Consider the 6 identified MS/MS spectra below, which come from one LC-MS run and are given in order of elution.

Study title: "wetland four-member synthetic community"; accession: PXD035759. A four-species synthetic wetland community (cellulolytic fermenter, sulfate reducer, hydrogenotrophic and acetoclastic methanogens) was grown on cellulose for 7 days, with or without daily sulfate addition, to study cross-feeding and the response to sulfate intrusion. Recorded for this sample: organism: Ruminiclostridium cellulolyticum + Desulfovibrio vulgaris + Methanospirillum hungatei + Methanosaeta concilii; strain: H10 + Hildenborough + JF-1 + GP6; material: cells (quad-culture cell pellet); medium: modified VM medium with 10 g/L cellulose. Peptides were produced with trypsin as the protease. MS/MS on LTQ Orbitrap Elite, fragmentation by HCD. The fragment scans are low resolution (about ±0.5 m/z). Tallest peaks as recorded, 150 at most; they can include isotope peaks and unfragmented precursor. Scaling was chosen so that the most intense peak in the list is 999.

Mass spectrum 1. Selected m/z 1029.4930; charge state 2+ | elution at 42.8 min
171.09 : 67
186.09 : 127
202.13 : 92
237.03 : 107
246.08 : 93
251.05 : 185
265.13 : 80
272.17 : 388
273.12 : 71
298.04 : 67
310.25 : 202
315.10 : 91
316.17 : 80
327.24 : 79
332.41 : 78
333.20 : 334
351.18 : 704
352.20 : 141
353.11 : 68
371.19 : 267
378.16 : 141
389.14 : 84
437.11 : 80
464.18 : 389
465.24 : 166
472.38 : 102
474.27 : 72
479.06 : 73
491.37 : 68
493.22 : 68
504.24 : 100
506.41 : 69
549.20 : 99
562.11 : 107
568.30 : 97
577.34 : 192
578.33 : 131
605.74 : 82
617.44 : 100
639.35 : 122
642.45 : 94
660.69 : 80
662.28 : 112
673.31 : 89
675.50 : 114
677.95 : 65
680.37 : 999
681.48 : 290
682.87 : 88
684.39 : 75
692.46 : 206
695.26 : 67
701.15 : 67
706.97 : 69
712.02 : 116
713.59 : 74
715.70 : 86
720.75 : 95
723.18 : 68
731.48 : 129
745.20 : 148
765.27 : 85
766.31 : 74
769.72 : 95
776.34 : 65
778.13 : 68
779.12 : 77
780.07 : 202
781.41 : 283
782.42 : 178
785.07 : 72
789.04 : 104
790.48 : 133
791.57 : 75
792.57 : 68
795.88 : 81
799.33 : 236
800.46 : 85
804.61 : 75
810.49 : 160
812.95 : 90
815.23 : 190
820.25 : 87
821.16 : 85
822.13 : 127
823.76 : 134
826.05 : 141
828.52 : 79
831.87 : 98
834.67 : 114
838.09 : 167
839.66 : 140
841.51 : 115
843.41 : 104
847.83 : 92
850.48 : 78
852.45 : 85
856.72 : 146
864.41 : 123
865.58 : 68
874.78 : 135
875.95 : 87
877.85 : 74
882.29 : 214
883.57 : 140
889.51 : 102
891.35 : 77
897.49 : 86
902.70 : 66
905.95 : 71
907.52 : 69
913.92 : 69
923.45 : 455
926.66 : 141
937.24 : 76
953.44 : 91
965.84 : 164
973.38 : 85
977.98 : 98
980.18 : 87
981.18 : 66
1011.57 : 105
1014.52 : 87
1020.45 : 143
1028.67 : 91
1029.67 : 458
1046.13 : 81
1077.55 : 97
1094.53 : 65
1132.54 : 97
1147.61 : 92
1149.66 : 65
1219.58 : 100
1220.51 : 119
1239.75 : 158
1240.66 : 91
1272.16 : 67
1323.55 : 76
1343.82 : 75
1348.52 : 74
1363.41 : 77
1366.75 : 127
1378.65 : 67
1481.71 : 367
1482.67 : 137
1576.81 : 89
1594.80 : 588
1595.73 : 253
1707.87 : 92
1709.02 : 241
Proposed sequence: NVHIIDFSSYTTPGTDYK
Reliability: firm
Also possible: -
PTMs: none
Calculated monoisotopic mass: 2056.9742 Da
Precursor mass error: -1.3 ppm
Species: Ruminiclostridium cellulolyticum
Precursor neutral mass: 2056.971 Da
Residues whose order the peaks leave open: N1-H3, S9-T11, P13-D16, Y17-K18
Peaks accounted for: y6 = 680.37 | b3 = 351.18 | y14 = 1594.80 | b4 = 464.18 | y13 = 1481.71 | b3-H2O = 333.20 | y6 iso1 = 681.48 | y7 = 781.41 | y14 iso1 = 1595.73 | b6 = 692.46 | y2 = 310.25 | b5 = 577.34 | y7 iso1 = 782.42 | b4 iso1 = 465.24 | p-H2O^2 = 1020.45 | b8 = 926.66 | b3 iso1 = 352.20 | y13 iso1 = 1482.67 | y12 = 1366.75 | a2 = 186.09 | y8-H2O = 864.41 | y11 = 1219.58 | y10 = 1132.54 | y15 = 1707.87 | y16-H2O^2 = 913.92 | y8-H2O iso1 = 865.58 | b12 = 1378.65

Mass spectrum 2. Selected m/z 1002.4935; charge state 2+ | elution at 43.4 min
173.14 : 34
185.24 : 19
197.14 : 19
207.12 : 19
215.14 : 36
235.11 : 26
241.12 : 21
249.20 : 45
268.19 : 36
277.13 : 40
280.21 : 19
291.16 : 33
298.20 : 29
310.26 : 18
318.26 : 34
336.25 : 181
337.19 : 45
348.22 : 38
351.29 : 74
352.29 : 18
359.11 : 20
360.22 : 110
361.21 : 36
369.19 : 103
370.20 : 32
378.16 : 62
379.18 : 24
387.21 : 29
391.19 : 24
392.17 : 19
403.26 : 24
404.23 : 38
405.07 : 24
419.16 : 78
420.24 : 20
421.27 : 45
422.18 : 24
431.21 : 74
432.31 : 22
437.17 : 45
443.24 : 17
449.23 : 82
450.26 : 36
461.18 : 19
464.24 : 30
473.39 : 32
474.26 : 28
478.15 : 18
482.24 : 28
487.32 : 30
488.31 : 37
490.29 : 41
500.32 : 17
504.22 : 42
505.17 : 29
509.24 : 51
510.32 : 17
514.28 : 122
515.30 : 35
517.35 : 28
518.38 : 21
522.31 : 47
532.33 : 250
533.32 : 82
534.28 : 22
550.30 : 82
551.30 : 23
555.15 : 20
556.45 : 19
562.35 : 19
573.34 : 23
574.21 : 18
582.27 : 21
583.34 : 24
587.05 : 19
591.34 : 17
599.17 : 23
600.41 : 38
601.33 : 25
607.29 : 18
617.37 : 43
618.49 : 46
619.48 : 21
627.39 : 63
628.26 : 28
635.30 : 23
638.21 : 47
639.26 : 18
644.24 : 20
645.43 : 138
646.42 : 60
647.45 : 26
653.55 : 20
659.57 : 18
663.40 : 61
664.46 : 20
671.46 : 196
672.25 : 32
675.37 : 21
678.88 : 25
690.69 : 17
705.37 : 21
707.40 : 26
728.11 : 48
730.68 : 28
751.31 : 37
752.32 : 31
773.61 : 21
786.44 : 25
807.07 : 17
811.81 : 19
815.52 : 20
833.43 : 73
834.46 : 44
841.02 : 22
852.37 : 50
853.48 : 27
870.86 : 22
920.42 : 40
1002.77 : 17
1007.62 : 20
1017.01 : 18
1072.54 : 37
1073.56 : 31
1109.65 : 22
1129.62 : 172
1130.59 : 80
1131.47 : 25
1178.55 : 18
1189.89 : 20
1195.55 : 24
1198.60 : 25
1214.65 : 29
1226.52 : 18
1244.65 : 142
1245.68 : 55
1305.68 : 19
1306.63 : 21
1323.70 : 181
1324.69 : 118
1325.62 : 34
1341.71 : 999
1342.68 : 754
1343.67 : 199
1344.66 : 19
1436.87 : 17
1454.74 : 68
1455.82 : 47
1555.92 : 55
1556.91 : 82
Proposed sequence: TAYLTLPN[Deamidated]GGYTLESSTSK
Reliability: good
Also possible: -
PTMs: deamidation on N8
Calculated monoisotopic mass: 2002.9735 Da
Precursor mass error: -0.5 ppm
Species: Ruminiclostridium cellulolyticum
Precursor neutral mass: 2002.972 Da
Residues whose order the peaks leave open: T1-A2, G10-E14, S15-K19
Peaks accounted for: y13 = 1341.71 | y13 iso1 = 1342.68 | b5-H2O = 532.33 | y13^2 = 671.46 | y13-H2O = 1323.70 | b3 = 336.25 | y11 = 1129.62 | y12 = 1244.65 | b6-H2O = 645.43 | b4 = 449.23 | b5 = 550.30 | b5-H2O iso1 = 533.32 | y11 iso1 = 1130.59 | b4-H2O = 431.21 | y14 = 1454.74 | b6 = 663.40 | y12 iso1 = 1245.68 | y5 = 509.24 | a5 = 522.31 | y14 iso1 = 1455.82 | a4 = 421.27 | y4-H2O = 404.23 | y10 = 1072.54 | b2 = 173.14 | y10 iso1 = 1073.56 | b5 iso1 = 551.30 | b6 iso1 = 664.46 | y5 iso1 = 510.32

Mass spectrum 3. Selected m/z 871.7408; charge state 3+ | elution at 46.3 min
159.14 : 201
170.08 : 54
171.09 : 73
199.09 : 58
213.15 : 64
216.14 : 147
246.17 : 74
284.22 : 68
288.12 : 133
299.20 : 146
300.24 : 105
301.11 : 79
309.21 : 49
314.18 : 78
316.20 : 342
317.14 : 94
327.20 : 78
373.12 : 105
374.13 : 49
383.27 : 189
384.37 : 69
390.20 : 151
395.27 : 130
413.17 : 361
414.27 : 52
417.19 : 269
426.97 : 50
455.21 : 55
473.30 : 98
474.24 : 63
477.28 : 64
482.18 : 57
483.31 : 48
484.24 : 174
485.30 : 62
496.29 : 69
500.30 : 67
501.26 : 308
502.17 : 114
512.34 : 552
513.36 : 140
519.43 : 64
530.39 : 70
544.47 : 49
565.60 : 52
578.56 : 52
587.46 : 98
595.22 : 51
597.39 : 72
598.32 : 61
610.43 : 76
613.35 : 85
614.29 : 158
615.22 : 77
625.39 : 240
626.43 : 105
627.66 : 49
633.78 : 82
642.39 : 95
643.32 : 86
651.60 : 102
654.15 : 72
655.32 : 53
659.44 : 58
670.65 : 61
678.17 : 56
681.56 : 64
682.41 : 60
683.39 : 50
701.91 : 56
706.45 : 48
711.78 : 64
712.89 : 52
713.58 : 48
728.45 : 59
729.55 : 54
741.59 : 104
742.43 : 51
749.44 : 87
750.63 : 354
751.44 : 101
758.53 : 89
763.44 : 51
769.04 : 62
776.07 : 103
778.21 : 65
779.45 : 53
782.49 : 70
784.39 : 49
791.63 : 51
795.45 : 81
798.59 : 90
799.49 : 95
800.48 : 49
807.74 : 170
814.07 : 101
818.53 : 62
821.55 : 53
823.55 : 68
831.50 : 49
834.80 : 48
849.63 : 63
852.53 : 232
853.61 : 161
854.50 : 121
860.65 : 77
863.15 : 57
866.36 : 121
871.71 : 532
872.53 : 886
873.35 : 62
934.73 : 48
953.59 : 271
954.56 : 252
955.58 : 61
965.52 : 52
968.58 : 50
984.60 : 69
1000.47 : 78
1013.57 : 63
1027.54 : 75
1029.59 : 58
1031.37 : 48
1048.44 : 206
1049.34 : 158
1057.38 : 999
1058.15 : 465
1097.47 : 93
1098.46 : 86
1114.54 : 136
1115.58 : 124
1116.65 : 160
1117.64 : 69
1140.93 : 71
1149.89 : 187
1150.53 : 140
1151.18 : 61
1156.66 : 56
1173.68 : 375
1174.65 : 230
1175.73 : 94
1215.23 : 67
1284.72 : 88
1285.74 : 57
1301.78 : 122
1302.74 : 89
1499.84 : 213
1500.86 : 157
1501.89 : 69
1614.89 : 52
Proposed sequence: WEGQPDTWNPTQGYTGNANLHVK
Reliability: firm
Also possible: -
PTMs: none
Calculated monoisotopic mass: 2612.2044 Da
Precursor mass error: -1.5 ppm
Species: Ruminiclostridium cellulolyticum
Precursor neutral mass: 2612.201 Da
Residues whose order the peaks leave open: W1-E2, P5-W8, V22-K23
Peaks accounted for: y19^2 = 1057.38 | y11 = 1173.68 | y14^2 = 750.63 | b2 = 316.20 | b4 = 501.26 | y9 = 953.59 | y8 = 852.53 | y11 iso1 = 1174.65 | y14 = 1499.84 | imm. W = 159.14 | y3 = 383.27 | y21^2 = 1149.89 | b4-NH3 = 484.24 | y15^2 = 807.74 | y8 iso1 = 853.61 | y10 = 1116.65 | y14 iso1 = 1500.86 | b9 = 1114.54 | a2 = 288.12 | y12 = 1301.78 | b4 iso1 = 502.17 | b3 = 373.12 | y14-H2O^2 = 741.59 | y12^2 = 651.60 | y11^2 = 587.46 | a4 = 473.30 | y12-H2O^2 = 642.39 | b9-NH3 = 1097.47 | y15-H2O^2 = 798.59 | y12 iso1 = 1302.74 | y12-NH3 = 1284.72 | b13^2 = 749.44 | y7 = 795.45 | b8 = 1000.47 | y5 = 610.43 | y2 = 246.17 | y3 iso1 = 384.37 | y4 = 496.29 | y10 iso1 = 1117.64 | y6 = 681.56 | b4-NH3 iso1 = 485.30 | y12-NH3 iso1 = 1285.74 | y13^2 = 701.91

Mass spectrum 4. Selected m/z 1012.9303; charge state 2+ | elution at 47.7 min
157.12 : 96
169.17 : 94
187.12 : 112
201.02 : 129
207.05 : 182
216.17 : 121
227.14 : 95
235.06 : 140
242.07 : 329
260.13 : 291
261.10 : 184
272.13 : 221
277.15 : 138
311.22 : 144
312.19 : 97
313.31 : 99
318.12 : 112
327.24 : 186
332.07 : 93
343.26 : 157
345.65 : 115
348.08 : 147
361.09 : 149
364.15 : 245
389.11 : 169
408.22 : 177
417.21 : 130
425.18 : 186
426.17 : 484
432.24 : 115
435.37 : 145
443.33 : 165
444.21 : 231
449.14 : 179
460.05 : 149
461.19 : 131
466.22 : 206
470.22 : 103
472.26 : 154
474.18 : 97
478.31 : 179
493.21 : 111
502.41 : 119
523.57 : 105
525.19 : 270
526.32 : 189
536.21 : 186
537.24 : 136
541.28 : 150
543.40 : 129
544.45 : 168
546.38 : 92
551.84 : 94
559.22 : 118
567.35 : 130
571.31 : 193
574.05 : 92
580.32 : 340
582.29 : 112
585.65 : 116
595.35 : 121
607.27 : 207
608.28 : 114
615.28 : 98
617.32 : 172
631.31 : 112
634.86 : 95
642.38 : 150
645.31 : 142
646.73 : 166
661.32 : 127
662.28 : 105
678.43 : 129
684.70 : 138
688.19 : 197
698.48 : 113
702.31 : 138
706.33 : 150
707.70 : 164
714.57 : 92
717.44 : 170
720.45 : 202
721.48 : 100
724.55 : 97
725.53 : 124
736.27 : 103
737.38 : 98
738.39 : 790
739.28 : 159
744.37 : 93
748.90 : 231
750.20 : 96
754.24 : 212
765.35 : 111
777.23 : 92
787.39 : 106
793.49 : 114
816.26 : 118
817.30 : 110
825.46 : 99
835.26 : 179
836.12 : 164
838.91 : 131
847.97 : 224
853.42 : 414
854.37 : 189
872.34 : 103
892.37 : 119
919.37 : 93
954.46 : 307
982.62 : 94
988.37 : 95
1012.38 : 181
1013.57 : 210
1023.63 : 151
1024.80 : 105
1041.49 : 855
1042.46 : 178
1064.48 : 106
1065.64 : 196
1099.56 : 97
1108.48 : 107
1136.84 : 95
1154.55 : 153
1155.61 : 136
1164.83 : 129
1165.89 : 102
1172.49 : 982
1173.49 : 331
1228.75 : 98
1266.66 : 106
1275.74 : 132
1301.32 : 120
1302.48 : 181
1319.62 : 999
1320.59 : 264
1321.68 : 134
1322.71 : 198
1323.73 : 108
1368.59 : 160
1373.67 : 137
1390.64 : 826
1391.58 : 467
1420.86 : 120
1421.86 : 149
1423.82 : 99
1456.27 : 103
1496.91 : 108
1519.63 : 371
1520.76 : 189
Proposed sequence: VGDSFEAFMSTDGTNW[Dioxidation]TK
Reliability: good
Also possible: -
PTMs: dioxidation on W16
Calculated monoisotopic mass: 2023.8469 Da
Precursor mass error: -0.4 ppm
Species: Ruminiclostridium cellulolyticum
Precursor neutral mass: 2023.846 Da
Residues whose order the peaks leave open: V1-G2, S4-F5, T11-D12, G13-T14, W16-K18
Peaks accounted for: y11 = 1319.62 | y10 = 1172.49 | y9 = 1041.49 | y12 = 1390.64 | y6 = 738.39 | y12 iso1 = 1391.58 | y7 or b8 = 853.42 | y13 = 1519.63 | y4 = 580.32 | y10 iso1 = 1173.49 | y8 = 954.46 | y11 iso1 = 1320.59 | b3 = 272.13 | a6 = 607.27 | y3 = 466.22 | y13 iso1 = 1520.76 | a5 = 478.31 | y9 iso1 = 1042.46 | b6-H2O = 617.32 | y6 iso1 = 739.28 | b11-H2O or y10-H2O = 1154.55 | b7 = 706.33 | a8 = 825.46 | b2 = 157.12

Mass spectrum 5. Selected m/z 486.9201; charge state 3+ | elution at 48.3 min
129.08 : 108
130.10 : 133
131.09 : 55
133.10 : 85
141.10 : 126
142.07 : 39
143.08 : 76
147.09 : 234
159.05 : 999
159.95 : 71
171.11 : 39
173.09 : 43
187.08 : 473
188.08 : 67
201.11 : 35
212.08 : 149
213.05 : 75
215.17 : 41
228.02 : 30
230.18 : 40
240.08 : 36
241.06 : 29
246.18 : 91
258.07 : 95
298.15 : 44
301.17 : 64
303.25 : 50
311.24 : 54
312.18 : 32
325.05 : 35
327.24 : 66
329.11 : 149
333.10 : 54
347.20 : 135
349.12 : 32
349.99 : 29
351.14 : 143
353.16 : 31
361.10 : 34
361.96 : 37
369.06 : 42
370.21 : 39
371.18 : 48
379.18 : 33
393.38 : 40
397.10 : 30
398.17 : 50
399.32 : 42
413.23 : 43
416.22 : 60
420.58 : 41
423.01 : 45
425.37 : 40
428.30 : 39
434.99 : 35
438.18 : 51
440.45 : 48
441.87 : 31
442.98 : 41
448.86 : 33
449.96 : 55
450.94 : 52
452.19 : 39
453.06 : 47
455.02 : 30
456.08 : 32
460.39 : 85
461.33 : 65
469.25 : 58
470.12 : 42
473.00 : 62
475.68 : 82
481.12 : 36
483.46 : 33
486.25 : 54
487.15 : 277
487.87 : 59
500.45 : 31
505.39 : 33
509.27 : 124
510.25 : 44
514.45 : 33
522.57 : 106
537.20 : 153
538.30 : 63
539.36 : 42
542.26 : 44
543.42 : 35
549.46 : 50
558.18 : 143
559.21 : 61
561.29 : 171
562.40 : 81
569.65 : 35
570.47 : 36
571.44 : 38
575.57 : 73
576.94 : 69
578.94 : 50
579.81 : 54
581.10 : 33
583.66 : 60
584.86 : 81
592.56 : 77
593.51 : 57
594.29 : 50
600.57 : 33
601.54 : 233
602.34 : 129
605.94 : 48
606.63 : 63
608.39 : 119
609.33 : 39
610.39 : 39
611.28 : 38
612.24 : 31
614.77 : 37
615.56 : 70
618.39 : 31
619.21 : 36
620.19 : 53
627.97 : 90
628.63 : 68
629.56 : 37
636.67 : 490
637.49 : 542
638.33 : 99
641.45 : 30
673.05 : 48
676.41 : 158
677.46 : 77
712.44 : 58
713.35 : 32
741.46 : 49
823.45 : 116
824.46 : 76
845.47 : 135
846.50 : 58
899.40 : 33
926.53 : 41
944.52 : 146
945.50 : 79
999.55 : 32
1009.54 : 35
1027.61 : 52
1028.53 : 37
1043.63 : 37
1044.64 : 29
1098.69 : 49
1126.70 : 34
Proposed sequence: DAASAVVFDTLTVK, carrying a sodium ion in place of a proton (+21.982 Da) at an undetermined site
Reliability: good
Also possible: -
Species: Ruminiclostridium cellulolyticum
Precursor neutral mass: 1457.738 Da
Peaks accounted for: a2 = 159.05 | y12^2 = 636.67 | b2 = 187.08 | y1 = 147.09 | y11^2 = 601.54 | y5 = 561.29 | y8 = 944.52 | y10^2 = 558.18 | y3 = 347.20 | y7 = 845.47 | y1-NH3 = 130.10 | y1-H2O = 129.08 | y9^2 = 522.57 | b3 = 258.07 | y2 = 246.18 | y12-H2O^2 = 627.97 | y4 = 460.39 | y5 iso1 = 562.40 | y8 iso1 = 945.50 | b5 = 416.22 | y7 iso1 = 846.50 | y9 = 1043.63 | y9 iso1 = 1044.64

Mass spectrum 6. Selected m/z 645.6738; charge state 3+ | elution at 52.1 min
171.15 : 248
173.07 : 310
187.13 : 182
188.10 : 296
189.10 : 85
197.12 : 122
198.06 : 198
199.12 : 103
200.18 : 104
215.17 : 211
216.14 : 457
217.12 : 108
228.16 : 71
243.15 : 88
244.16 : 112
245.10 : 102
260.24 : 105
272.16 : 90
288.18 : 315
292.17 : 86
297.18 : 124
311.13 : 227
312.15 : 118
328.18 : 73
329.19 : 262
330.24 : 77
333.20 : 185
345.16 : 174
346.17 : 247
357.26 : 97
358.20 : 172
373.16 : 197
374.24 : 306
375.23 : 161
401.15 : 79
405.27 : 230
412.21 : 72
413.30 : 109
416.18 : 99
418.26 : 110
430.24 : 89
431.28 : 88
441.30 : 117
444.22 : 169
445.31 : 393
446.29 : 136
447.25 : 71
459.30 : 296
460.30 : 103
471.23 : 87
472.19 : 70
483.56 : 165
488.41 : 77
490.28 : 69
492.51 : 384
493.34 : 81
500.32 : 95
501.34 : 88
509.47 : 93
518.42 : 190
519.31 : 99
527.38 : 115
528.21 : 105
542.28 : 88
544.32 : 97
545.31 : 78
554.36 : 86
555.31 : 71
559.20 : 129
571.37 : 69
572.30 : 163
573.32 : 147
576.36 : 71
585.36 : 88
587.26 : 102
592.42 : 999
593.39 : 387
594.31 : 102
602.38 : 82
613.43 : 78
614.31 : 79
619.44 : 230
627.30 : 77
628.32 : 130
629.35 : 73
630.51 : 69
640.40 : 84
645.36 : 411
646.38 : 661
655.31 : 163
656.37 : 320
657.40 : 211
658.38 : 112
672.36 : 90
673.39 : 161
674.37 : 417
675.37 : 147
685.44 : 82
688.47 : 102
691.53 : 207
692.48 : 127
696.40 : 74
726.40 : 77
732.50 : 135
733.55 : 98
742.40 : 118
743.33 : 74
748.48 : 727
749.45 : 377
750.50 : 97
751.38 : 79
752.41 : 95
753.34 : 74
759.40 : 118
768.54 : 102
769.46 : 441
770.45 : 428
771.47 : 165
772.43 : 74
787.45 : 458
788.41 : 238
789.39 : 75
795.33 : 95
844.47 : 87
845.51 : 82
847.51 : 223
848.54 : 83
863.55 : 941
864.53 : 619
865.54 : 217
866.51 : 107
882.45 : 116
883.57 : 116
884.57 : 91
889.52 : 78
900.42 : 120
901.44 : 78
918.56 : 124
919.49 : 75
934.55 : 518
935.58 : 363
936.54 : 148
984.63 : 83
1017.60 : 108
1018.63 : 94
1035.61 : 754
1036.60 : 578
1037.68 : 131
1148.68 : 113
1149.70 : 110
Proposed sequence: NTITDELITADGVFANIK
Reliability: firm
Also possible: -
PTMs: none
Calculated monoisotopic mass: 1933.9997 Da
Precursor mass error: -0.1 ppm
Species: Ruminiclostridium cellulolyticum
Precursor neutral mass: 1934.000 Da
Residues whose order the peaks leave open: N1-T2, D5-E6, I17-K18
Peaks accounted for: y5 = 592.42 | y8 = 863.55 | y10 = 1035.61 | y7 = 748.48 | y8 iso1 = 864.53 | y10 iso1 = 1036.60 | y9 = 934.55 | b7 = 787.45 | b2 = 216.14 | b7-H2O = 769.46 | b6 = 674.37 | y4 = 445.31 | y5 iso1 = 593.39 | b9-H2O^2 = 492.51 | y7 iso1 = 749.45 | y9 iso1 = 935.58 | b6-H2O = 656.37 | y3 = 374.24 | b3 = 329.19 | b7 iso1 = 788.41 | y6 = 691.53 | y10^2 = 518.42 | b6 iso1 = 675.37 | y4 iso1 = 446.29 | y11 = 1148.68 | b4-NH3 = 413.30 | y2 = 260.24 | y3-NH3 = 357.26 | b13^2 = 672.36 | b4 = 430.24 | b4-H2O = 412.21